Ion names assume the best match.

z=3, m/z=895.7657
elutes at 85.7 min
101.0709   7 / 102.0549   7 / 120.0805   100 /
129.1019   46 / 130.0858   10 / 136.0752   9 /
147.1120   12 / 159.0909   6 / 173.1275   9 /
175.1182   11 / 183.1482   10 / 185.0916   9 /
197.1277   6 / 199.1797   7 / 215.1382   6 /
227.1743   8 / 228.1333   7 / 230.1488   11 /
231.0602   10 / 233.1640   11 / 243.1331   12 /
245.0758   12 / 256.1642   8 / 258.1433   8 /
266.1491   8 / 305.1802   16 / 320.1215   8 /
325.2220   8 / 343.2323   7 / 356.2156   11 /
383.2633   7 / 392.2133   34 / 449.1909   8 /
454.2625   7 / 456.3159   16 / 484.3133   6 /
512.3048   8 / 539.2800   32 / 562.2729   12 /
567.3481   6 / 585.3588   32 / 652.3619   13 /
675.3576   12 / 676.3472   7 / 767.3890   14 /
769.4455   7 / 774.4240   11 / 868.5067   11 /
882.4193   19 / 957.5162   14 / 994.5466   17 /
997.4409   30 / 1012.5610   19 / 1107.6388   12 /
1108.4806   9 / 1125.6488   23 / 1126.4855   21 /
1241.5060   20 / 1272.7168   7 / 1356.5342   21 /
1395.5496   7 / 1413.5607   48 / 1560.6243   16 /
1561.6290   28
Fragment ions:
102.0549	imm E
120.0805	imm F
129.1019	y1-18
130.0858	y1-17
147.1120	y1
185.0916	internal PS
199.1797	internal LL-28
215.1382	internal LE-28
227.1743	internal LL
230.1488	b2
231.0602	internal DD
243.1331	internal LE
245.0758	internal DE
258.1433	internal GSL
305.1802	y3
320.1215	internal FGD
325.2220	b3-18
343.2323	b3
356.2156	internal LLE
392.2133	y4
454.2625	b9-18^2
456.3159	b4
484.3133	internal KLLE
539.2800	y5
567.3481	b5-18
585.3588	b5
652.3619	y6
767.3890	y7
769.4455	b7
868.5067	b8
882.4193	y8
994.5466	b10-18
997.4409	y9
1012.5610	b10
1107.6388	b11-18
1108.4806	y10-18
1125.6488	b11
1126.4855	y10
1241.5060	y11
1272.7168	b12
1356.5342	y12
1395.5496	y13-18
1413.5607	y13
1560.6243	y14
1561.6290	y14 isotope
Shortlist:
#1 TKLLEPSVGSLFGDDEDDDLFSSAK	99%
Modified residues: none | Molecular formula: C117H181N27O45 | Error: +1.8 ppm | Explained intensity: 82% | Bonds covered: 20 of 24 | Residues whose order the peaks leave open: T1-K2, P6-S7, G9-S10, S23-A24

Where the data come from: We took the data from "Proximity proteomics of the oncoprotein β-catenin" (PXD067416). The biological material was derived from Homo sapiens. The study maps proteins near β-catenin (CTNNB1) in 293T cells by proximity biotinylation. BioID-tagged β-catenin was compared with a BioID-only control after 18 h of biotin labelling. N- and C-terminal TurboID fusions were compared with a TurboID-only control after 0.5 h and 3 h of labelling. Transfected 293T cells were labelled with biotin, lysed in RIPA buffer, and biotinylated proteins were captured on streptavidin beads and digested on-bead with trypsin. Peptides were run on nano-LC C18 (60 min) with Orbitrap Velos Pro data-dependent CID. Conditions of this sample: strain: HEK293T; material: cells, streptavidin pull-down of biotinylated proteins; treatment: biotin; dose: 500 µM biotin; time: 3 h biotin labelling; medium: DMEM with 10% fetal bovine serum. Proteolysis was carried out with trypsin. The measurements used LTQ Orbitrap Velos as the mass spectrometer and HCD for fragmentation.